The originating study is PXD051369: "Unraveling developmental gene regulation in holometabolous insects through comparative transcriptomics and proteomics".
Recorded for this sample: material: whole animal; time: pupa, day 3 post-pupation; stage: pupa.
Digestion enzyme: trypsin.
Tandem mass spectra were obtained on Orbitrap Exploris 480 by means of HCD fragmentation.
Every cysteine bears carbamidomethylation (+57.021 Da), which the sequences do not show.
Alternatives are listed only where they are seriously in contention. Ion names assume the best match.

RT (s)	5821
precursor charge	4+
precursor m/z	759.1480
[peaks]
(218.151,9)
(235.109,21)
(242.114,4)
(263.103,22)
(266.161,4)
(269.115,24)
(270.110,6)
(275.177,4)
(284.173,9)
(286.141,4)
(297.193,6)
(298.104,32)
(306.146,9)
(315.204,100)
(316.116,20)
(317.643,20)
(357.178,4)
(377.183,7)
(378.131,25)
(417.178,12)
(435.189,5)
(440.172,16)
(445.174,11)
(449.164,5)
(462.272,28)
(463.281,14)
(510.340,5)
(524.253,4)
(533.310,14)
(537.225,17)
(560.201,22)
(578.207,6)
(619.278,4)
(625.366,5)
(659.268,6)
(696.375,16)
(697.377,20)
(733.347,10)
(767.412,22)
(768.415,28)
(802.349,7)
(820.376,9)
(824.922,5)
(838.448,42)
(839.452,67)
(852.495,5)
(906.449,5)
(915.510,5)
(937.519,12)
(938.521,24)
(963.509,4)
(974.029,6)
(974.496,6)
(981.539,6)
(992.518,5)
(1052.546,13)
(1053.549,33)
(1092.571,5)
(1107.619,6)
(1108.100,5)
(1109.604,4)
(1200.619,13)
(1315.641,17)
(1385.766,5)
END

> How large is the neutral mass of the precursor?
First m/z − 1.00728, then × 4: 3032.563 Da.

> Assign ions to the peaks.
  284.17 y2 +HK
  510.34 y4 +LL
  625.37 y5 +D
  852.50 y7 +NL
  981.54 y8 +E
  1109.60 y9 +Q
  1385.77 y11 +YL
  974.03 y16^2
  1107.62 y19^2 +PGL
  440.17 b5
  537.23 b6 +P
  269.12 b6^2
  317.64 b7^2 +P
  733.35 b8 +V
  820.38 b9 +S
  824.92 b17^2
  906.45 b18^2 +Y
  266.16 y2-H2O
  1092.57 y9-NH3

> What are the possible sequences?
MHGGGPPVSPGLPLHDVYLQENLDLLHK [firm]
Probable co-eluting peptide: EADFDVAAYAFPAK, charge 2, m/z 757.86; its peaks: y2 218.15, y3 315.20, b3 316.12, y4 462.27, y5 533.31, b5 578.21, y6 696.38, y7 767.41, y8 838.45, y9 937.52, y10 1052.55